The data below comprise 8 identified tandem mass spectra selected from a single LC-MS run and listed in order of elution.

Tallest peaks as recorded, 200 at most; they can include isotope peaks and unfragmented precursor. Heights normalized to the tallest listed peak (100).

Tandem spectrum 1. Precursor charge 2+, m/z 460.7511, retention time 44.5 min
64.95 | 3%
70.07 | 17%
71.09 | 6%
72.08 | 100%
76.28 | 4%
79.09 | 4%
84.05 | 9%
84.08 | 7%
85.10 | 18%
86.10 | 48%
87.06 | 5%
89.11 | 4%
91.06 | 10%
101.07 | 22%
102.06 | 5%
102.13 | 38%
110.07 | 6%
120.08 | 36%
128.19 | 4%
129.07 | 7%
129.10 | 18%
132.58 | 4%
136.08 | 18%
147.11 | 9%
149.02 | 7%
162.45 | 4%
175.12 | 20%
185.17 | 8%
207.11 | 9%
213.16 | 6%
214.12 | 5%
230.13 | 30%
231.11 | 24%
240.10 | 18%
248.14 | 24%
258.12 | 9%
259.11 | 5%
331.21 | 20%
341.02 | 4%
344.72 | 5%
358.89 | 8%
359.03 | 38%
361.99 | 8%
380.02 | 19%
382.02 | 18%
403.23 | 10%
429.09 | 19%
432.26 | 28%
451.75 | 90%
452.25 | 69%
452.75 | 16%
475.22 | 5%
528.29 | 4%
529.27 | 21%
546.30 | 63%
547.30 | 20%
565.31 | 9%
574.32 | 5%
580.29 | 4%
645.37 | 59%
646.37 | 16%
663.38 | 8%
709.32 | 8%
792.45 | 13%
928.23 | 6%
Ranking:
1. QFVNTGVR [99%]
Modified residues: none
Chemical formula: C40H65N13O12
Explained intensity: 56%
Labelled peaks: 175.12 -> y1, 331.21 -> y3, 432.26 -> y4, 546.30 -> y5, 645.37 -> y6, 792.45 -> y7, 528.29 -> y5-H2O, 529.27 -> y5-NH3, 258.12 -> b2-H2O, 259.11 -> b2-NH3, 101.07 -> a1, 248.14 -> a2, 451.75 -> precursor-H2O^2, 214.12 -> int(VN), 72.08 -> immonium V, 84.05 -> immonium Q-NH3, 87.06 -> immonium N, 120.08 -> immonium F, 452.25 -> precursor-H2O^2 iso1, 452.75 -> precursor-H2O^2 iso2, 547.30 -> y5 iso1, 646.37 -> y6 iso1

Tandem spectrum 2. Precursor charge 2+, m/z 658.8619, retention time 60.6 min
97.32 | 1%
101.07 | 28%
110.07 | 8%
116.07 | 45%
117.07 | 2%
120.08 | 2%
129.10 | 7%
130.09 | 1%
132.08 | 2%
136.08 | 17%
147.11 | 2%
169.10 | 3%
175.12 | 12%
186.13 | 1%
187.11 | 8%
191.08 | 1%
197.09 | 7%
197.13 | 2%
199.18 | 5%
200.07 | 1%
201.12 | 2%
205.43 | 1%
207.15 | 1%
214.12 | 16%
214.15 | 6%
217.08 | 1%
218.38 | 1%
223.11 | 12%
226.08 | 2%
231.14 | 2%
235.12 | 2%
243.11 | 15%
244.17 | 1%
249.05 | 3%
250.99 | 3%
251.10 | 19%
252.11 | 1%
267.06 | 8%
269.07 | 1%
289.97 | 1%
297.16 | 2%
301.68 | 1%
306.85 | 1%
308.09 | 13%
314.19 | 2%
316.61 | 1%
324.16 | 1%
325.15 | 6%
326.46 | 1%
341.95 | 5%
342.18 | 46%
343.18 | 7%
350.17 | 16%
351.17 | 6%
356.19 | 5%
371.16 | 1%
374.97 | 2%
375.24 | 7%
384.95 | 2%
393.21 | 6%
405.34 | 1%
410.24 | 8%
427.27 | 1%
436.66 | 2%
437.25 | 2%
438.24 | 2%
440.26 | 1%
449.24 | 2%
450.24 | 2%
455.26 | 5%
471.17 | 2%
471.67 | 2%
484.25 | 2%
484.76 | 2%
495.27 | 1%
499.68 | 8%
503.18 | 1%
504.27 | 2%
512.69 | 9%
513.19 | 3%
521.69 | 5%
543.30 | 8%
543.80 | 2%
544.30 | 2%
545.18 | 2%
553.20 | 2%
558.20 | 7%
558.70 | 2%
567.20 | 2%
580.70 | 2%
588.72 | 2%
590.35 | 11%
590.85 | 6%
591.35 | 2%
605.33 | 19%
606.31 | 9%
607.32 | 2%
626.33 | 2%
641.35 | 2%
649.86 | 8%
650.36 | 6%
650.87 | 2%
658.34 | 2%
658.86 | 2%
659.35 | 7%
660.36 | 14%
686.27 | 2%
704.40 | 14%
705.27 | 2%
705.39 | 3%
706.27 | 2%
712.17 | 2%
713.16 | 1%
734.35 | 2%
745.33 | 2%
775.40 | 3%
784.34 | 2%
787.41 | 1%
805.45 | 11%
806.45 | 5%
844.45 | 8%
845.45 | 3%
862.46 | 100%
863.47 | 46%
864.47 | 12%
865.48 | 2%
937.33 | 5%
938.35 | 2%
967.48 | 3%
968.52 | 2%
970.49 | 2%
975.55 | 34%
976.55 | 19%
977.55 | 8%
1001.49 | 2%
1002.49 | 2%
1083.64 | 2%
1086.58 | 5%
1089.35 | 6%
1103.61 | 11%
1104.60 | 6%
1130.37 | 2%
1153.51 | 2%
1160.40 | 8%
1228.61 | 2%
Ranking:
1. VNQIGTVTESIR [99%]
Modified residues: none
Chemical formula: C55H97N17O20
Explained intensity: 53%
Organism: Ixodes scapularis
Labelled peaks: 175.12 -> y1, 375.24 -> y3, 605.33 -> y5, 704.40 -> y6, 805.45 -> y7, 862.46 -> y8, 975.55 -> y9, 1103.61 -> y10, 214.12 -> b2, 342.18 -> b3, 455.26 -> b4, 844.45 -> y8-H2O, 1086.58 -> y10-NH3, 543.30 -> y10-H2O^2, 197.09 -> b2-NH3, 324.16 -> b3-H2O, 325.15 -> b3-NH3, 186.13 -> a2, 314.19 -> a3, 427.27 -> a4, 649.86 -> precursor-H2O^2, 658.86 -> precursor^2, 201.12 -> int(TV), 217.08 -> int(ES), 243.11 -> int(NQ), 356.19 -> int(NQI), 101.07 -> immonium Q, 343.18 -> b3 iso1, 543.80 -> y10-H2O^2 iso1, 544.30 -> y10-H2O^2 iso2, 650.36 -> precursor-H2O^2 iso1, 650.87 -> precursor-H2O^2 iso2, 806.45 -> y7 iso1, 845.45 -> y8-H2O iso1, 863.47 -> y8 iso1, 864.47 -> y8 iso2, 976.55 -> y9 iso1, 977.55 -> y9 iso2

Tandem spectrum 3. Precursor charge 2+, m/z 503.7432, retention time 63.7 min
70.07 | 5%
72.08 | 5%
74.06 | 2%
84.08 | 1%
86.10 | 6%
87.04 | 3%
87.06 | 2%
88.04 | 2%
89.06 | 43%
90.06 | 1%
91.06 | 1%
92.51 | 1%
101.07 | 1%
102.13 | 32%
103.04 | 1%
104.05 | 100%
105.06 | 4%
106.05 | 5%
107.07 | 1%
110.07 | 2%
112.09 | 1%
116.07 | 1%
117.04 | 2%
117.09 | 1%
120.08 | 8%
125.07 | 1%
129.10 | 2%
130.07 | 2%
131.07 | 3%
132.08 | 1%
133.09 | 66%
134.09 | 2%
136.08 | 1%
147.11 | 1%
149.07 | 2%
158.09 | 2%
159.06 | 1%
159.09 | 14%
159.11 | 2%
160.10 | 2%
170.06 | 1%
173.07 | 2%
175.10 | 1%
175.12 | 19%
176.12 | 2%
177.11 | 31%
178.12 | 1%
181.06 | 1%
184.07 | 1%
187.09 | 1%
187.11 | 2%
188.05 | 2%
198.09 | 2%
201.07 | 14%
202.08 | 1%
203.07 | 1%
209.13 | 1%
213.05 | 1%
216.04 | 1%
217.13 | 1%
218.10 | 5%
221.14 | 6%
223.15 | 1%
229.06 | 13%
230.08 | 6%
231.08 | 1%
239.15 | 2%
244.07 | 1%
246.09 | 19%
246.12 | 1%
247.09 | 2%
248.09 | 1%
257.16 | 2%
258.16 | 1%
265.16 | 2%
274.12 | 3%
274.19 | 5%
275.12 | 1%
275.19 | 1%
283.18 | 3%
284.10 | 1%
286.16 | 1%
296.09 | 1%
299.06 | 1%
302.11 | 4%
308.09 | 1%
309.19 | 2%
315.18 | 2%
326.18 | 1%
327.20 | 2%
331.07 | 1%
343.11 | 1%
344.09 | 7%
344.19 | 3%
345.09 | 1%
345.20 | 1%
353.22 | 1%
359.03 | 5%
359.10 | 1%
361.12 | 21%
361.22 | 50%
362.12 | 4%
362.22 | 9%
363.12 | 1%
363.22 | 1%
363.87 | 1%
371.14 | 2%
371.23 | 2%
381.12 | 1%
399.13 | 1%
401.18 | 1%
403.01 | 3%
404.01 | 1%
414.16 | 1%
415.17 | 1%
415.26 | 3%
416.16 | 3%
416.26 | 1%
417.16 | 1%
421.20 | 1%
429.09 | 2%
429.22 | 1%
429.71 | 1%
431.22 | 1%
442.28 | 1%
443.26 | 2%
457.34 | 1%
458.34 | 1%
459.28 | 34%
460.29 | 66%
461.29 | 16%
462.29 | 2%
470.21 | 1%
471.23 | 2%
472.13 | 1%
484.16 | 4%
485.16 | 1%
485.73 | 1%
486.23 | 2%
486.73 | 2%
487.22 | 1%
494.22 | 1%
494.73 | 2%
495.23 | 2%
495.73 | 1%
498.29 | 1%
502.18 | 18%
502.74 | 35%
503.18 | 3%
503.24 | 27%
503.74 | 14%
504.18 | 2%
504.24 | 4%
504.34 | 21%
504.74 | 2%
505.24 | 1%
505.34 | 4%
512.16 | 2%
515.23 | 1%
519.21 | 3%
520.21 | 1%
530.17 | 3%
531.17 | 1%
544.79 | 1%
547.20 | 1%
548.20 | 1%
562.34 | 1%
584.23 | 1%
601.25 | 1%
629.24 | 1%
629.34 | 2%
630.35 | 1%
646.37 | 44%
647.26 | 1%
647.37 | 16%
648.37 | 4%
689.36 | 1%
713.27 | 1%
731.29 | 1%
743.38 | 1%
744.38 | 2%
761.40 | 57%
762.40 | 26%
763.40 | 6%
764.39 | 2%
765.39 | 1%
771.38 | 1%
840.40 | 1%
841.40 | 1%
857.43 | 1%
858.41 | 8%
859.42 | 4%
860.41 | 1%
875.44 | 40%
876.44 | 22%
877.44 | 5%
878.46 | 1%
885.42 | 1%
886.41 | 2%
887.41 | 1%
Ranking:
1. MNDWVSVR [99%]
Modified residues: none
Chemical formula: C43H67N13O13S
Explained intensity: 57%
Organism: Ixodes scapularis
Labelled peaks: 175.12 -> y1, 274.19 -> y2, 361.22 -> y3, 460.29 -> y4, 646.37 -> y5, 761.40 -> y6, 875.44 -> y7, 246.09 -> b2, 361.12 -> b3, 547.20 -> b4, 158.09 -> y1-NH3, 257.16 -> y2-NH3, 344.19 -> y3-NH3, 442.28 -> y4-H2O, 443.26 -> y4-NH3, 629.34 -> y5-NH3, 315.18 -> y5-NH3^2, 743.38 -> y6-H2O, 744.38 -> y6-NH3, 857.43 -> y7-H2O, 858.41 -> y7-NH3, 429.22 -> y7-H2O^2, 429.71 -> y7-NH3^2, 229.06 -> b2-NH3, 343.11 -> b3-H2O, 344.09 -> b3-NH3, 530.17 -> b4-NH3, 629.24 -> b5-NH3, 218.10 -> a2, 519.21 -> a4, 494.73 -> precursor-H2O^2, 495.23 -> precursor-NH3^2, 159.11 -> int(VS-CO), 187.11 -> int(VS), 202.08 -> int(ND-CO), 230.08 -> int(ND), 274.12 -> int(DW-CO), 286.16 -> int(WV), 302.11 -> int(DW), 401.18 -> int(DWV), 416.16 -> int(NDW), 515.23 -> int(NDWV), 72.08 -> immonium V, 87.06 -> immonium N, 88.04 -> immonium D, 104.05 -> immonium M, 112.09 -> immonium R-NH3, 159.09 -> immonium W, 105.06 -> immonium M iso1, 160.10 -> immonium W iso1, 176.12 -> y1 iso1, 231.08 -> int(ND) iso1, 247.09 -> b2 iso1, 275.12 -> int(DW-CO) iso1, 275.19 -> y2 iso1, 345.09 -> b3-NH3 iso1, 345.20 -> y3-NH3 iso1, 362.12 -> b3 iso1, 362.22 -> y3 iso1, 363.22 -> y3 iso2, 417.16 -> int(NDW) iso1, 461.29 -> y4 iso1, 462.29 -> y4 iso2, 495.73 -> precursor-NH3^2 iso1, 520.21 -> a4 iso1, 531.17 -> b4-NH3 iso1, 548.20 -> b4 iso1, 630.35 -> y5-NH3 iso1, 647.37 -> y5 iso1, 648.37 -> y5 iso2, 762.40 -> y6 iso1, 763.40 -> y6 iso2, 859.42 -> y7-NH3 iso1, 876.44 -> y7 iso1, 877.44 -> y7 iso2

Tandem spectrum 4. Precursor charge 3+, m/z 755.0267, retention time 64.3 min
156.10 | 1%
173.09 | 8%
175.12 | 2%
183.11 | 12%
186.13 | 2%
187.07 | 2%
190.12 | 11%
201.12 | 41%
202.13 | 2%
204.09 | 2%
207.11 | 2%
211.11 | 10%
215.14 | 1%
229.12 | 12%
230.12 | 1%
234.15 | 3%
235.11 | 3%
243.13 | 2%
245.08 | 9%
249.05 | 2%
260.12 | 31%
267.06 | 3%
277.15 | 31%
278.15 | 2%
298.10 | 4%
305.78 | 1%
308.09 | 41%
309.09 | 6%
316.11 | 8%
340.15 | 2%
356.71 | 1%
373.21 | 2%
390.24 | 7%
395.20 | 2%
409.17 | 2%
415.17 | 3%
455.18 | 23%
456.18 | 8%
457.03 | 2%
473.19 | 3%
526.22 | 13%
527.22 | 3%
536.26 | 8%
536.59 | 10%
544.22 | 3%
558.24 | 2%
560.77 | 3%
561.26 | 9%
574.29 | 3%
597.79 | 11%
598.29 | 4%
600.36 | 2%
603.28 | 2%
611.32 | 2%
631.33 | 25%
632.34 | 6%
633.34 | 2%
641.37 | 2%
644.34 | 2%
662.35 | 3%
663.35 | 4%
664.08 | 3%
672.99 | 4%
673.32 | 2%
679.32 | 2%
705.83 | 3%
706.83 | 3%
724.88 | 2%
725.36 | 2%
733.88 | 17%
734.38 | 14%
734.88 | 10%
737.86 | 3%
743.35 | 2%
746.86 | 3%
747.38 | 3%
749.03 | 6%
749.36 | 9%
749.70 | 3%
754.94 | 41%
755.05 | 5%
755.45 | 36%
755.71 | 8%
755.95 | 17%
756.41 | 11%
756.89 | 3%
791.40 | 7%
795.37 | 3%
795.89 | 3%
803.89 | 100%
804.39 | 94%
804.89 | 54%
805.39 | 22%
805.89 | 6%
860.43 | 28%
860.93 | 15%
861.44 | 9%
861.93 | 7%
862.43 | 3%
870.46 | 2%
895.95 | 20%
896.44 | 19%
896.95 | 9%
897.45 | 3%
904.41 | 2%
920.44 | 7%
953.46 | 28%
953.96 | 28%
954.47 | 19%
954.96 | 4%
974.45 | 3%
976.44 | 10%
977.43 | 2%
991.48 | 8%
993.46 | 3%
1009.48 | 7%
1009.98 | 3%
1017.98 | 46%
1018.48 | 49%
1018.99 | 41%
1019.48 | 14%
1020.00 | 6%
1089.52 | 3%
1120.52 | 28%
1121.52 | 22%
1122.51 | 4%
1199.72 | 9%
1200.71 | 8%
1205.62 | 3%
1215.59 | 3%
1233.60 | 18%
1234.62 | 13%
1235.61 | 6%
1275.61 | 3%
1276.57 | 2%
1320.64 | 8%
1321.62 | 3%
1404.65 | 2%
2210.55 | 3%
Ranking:
1. EVEDALPVTDREYDHVYGR [99%]
Modified residues: none
Chemical formula: C98H147N27O35
Explained intensity: 54%
Labelled peaks: 175.12 -> y1, 395.20 -> y3, 631.33 -> y5, 597.79 -> y9^2, 705.83 -> y11^2, 803.89 -> y13^2, 860.43 -> y14^2, 895.95 -> y15^2, 953.46 -> y16^2, 1017.98 -> y17^2, 229.12 -> b2, 473.19 -> b4, 544.22 -> b5, 795.37 -> y13-NH3^2, 1009.48 -> y17-NH3^2, 211.11 -> b2-H2O, 340.15 -> b3-H2O, 455.18 -> b4-H2O, 526.22 -> b5-H2O, 201.12 -> a2, 749.03 -> precursor-H2O^3, 187.07 -> int(DA), 245.08 -> int(ED), 298.10 -> int(EDA-H2O), 316.11 -> int(EDA), 202.13 -> a2 iso1, 456.18 -> b4-H2O iso1, 527.22 -> b5-H2O iso1, 598.29 -> y9^2 iso1, 632.34 -> y5 iso1, 633.34 -> y5 iso2, 804.39 -> y13^2 iso1, 804.89 -> y13^2 iso2, 805.39 -> y13^2 iso3, 860.93 -> y14^2 iso1, 896.44 -> y15^2 iso1, 896.95 -> y15^2 iso2, 897.45 -> y15^2 iso3, 953.96 -> y16^2 iso1, 954.47 -> y16^2 iso2, 954.96 -> y16^2 iso3, 1009.98 -> y17-NH3^2 iso1, 1018.48 -> y17^2 iso1, 1018.99 -> y17^2 iso2

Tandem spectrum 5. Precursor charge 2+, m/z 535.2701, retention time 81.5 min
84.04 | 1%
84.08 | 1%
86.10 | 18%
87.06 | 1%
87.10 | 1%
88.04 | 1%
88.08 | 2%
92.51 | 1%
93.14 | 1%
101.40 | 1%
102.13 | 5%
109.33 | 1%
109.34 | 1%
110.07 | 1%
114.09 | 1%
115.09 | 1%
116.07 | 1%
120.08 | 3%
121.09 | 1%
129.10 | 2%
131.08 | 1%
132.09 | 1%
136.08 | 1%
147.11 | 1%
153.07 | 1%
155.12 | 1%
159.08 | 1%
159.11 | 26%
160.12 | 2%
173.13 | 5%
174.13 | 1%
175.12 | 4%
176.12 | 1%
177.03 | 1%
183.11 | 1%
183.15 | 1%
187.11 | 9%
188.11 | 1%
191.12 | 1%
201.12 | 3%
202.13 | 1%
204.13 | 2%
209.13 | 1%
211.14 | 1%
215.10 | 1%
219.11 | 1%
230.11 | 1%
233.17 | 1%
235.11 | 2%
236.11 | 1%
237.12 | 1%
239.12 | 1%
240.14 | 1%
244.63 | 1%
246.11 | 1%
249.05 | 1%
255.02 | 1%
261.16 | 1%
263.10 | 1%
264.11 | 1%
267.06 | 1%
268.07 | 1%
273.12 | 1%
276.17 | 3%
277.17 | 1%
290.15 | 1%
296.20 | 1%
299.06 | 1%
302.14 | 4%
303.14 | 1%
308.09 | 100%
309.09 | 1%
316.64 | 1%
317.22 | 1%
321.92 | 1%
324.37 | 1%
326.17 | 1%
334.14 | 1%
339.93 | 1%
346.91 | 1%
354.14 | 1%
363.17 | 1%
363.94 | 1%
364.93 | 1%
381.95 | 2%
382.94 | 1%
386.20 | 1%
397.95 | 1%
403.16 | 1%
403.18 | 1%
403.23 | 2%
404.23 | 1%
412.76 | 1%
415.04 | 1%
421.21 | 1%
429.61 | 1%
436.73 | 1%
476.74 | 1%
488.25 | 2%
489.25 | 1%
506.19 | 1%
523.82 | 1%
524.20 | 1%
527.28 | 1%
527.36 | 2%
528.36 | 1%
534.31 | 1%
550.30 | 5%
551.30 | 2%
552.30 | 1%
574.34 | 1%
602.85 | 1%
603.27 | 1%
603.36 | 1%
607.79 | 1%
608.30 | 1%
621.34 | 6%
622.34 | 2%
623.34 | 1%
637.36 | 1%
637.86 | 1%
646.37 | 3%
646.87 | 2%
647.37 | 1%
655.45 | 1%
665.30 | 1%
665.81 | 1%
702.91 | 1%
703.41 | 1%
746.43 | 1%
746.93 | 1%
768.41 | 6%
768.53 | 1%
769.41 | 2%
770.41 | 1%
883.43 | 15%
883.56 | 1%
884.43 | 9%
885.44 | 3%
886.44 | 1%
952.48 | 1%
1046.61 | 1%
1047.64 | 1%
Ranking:
1. SVDFAFIDR [99%]
Modified residues: none
Chemical formula: C49H72N12O15
Explained intensity: 43%
Organism: Ixodes scapularis
Labelled peaks: 175.12 -> y1, 290.15 -> y2, 403.23 -> y3, 550.30 -> y4, 621.34 -> y5, 768.41 -> y6, 883.43 -> y7, 187.11 -> b2, 302.14 -> b3, 273.12 -> y2-NH3, 386.20 -> y3-NH3, 159.11 -> a2, 191.12 -> int(FA-CO), 215.10 -> int(VD), 219.11 -> int(FA), 233.17 -> int(FI-CO), 235.11 -> int(DF-CO), 261.16 -> int(FI), 263.10 -> int(DF), 334.14 -> int(DFA), 86.10 -> immonium L/I, 88.04 -> immonium D, 120.08 -> immonium F, 87.10 -> immonium L/I iso1, 121.09 -> immonium F iso1, 160.12 -> a2 iso1, 176.12 -> y1 iso1, 188.11 -> b2 iso1, 236.11 -> int(DF-CO) iso1, 264.11 -> int(DF) iso1, 303.14 -> b3 iso1, 551.30 -> y4 iso1, 552.30 -> y4 iso2, 622.34 -> y5 iso1, 623.34 -> y5 iso2, 769.41 -> y6 iso1, 884.43 -> y7 iso1, 885.44 -> y7 iso2, 886.44 -> y7 iso3

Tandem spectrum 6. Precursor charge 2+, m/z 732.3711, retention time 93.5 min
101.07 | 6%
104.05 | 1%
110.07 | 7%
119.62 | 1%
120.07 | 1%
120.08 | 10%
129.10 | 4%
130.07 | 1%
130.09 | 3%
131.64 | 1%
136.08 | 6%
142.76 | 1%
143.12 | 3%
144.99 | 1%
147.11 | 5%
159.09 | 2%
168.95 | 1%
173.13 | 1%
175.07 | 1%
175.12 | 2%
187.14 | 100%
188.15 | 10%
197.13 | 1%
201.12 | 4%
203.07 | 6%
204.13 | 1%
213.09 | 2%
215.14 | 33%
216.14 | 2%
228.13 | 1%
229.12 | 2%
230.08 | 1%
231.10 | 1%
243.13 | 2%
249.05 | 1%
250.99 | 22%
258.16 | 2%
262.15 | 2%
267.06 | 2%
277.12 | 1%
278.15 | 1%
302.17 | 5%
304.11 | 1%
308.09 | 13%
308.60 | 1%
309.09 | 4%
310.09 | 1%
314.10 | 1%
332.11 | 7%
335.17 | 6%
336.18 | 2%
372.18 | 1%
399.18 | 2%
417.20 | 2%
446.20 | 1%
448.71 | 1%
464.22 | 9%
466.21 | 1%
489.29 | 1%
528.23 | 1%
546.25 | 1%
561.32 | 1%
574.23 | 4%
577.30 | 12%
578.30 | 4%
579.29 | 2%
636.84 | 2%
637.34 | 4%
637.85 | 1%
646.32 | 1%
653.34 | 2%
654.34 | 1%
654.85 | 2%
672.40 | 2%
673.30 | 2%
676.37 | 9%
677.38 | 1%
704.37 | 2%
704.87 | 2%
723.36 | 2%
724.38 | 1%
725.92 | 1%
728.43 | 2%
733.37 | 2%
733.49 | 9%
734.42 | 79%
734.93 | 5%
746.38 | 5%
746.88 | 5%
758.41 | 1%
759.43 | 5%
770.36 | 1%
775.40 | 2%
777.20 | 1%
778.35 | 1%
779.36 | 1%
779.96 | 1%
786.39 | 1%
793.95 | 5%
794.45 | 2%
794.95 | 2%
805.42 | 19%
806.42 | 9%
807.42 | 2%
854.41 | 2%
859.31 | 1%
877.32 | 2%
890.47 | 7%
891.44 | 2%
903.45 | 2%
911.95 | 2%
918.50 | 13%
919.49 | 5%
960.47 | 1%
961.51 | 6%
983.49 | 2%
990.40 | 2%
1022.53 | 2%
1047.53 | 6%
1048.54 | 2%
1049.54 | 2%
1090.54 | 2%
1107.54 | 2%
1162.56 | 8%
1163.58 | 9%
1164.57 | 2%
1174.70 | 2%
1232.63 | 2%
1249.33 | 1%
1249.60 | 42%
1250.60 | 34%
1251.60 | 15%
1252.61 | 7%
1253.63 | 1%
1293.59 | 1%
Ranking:
1. TLSDELEVIEGMK [99%]
Modified residues: none
Chemical formula: C62H106N14O24S
Explained intensity: 56%
Organism: Ixodes scapularis
Labelled peaks: 147.11 -> y1, 278.15 -> y2, 335.17 -> y3, 464.22 -> y4, 577.30 -> y5, 676.37 -> y6, 805.42 -> y7, 918.50 -> y8, 1047.53 -> y9, 1162.56 -> y10, 1249.60 -> y11, 215.14 -> b2, 302.17 -> b3, 417.20 -> b4, 546.25 -> b5, 129.10 -> y1-H2O, 130.09 -> y1-NH3, 446.20 -> y4-H2O, 197.13 -> b2-H2O, 399.18 -> b4-H2O, 528.23 -> b5-H2O, 770.36 -> b7-H2O, 187.14 -> a2, 723.36 -> precursor-H2O^2, 173.13 -> int(LS-CO), 175.07 -> int(SD-CO), 201.12 -> int(LS), 203.07 -> int(SD), 229.12 -> int(EV), 243.13 -> int(EL), 314.10 -> int(SDE-H2O), 332.11 -> int(SDE), 372.18 -> int(ELE), 104.05 -> immonium M, 188.15 -> a2 iso1, 216.14 -> b2 iso1, 336.18 -> y3 iso1, 578.30 -> y5 iso1, 806.42 -> y7 iso1, 807.42 -> y7 iso2, 919.49 -> y8 iso1, 1048.54 -> y9 iso1, 1250.60 -> y11 iso1, 1251.60 -> y11 iso2, 1252.61 -> y11 iso3

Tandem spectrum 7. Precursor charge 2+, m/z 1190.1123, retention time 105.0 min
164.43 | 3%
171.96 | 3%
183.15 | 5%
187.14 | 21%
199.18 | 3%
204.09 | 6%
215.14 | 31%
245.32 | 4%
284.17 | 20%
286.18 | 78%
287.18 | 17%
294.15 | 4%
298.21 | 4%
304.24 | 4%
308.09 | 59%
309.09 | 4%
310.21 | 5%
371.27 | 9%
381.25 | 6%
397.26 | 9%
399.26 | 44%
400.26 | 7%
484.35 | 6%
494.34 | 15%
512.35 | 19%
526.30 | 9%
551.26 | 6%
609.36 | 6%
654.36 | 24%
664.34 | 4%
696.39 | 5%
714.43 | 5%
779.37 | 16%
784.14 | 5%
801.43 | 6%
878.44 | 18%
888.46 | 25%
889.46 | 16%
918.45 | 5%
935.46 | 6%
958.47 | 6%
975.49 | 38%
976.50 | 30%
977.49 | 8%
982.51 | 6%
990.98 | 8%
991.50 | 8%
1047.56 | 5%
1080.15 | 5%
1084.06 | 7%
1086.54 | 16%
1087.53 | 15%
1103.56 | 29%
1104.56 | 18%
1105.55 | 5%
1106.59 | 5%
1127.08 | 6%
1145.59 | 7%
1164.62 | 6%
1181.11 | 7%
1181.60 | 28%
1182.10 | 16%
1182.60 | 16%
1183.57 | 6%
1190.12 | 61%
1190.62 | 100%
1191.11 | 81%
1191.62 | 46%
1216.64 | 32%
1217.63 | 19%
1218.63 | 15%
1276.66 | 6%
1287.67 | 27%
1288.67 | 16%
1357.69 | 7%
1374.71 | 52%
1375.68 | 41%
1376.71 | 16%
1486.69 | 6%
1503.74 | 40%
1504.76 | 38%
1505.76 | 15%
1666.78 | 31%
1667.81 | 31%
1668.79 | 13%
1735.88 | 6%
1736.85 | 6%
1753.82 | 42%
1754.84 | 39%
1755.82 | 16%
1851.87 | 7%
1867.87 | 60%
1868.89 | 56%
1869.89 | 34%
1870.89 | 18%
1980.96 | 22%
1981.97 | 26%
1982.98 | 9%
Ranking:
1. TLALLNSYESALQSSFGAELHK [99%]
Modified residues: none
Chemical formula: C106H167N27O35
Explained intensity: 58%
Labelled peaks: 284.17 -> y2, 397.26 -> y3, 526.30 -> y4, 654.36 -> y6, 801.43 -> y7, 888.46 -> y8, 975.49 -> y9, 1103.56 -> y10, 1216.64 -> y11, 1287.67 -> y12, 1374.71 -> y13, 1503.74 -> y14, 1753.82 -> y16, 1867.87 -> y17, 1980.96 -> y18, 990.98 -> y18^2, 215.14 -> b2, 286.18 -> b3, 399.26 -> b4, 512.35 -> b5, 1276.66 -> b12, 958.47 -> y9-NH3, 1086.54 -> y10-NH3, 1357.69 -> y13-NH3, 381.25 -> b4-H2O, 494.34 -> b5-H2O, 609.36 -> b6-NH3, 696.39 -> b7-NH3, 1145.59 -> b11-H2O, 187.14 -> a2, 371.27 -> a4, 484.35 -> a5, 1181.11 -> precursor-H2O^2, 1181.60 -> precursor-NH3^2, 298.21 -> int(LAL), 287.18 -> b3 iso1, 400.26 -> b4 iso1, 889.46 -> y8 iso1, 976.50 -> y9 iso1, 1104.56 -> y10 iso1, 1182.10 -> precursor-NH3^2 iso1, 1182.60 -> precursor-NH3^2 iso2, 1288.67 -> y12 iso1, 1754.84 -> y16 iso1, 1868.89 -> y17 iso1, 1869.89 -> y17 iso2, 1870.89 -> y17 iso3, 1981.97 -> y18 iso1, 1982.98 -> y18 iso2

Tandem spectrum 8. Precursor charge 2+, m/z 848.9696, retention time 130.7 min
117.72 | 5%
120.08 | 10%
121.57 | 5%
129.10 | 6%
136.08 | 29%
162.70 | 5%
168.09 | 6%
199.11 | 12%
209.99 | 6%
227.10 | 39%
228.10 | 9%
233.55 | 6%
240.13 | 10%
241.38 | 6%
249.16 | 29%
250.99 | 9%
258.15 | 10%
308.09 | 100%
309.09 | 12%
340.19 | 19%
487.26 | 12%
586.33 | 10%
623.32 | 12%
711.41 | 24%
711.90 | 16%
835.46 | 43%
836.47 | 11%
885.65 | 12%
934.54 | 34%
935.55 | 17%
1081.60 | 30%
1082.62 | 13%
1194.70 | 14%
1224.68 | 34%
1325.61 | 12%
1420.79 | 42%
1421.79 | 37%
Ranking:
1. IYPELFVIVDSVFR [90%]
Modified residues: none
Chemical formula: C83H125N17O21
Explained intensity: 51%
Organism: Ixodes scapularis
Labelled peaks: 623.32 -> y5, 835.46 -> y7, 934.54 -> y8, 1081.60 -> y9, 1194.70 -> y10, 1420.79 -> y12, 249.16 -> a2, 340.19 -> int(PEL), 487.26 -> int(PELF), 586.33 -> int(PELFV), 120.08 -> immonium F, 136.08 -> immonium Y, 836.47 -> y7 iso1, 935.55 -> y8 iso1, 1082.62 -> y9 iso1, 1421.79 -> y12 iso1

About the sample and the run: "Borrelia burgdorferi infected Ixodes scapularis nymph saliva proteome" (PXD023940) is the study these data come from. Recorded for this sample: organism: Ixodes scapularis; material: saliva. Digest: trypsin. Tandem mass spectra were obtained on Q Exactive.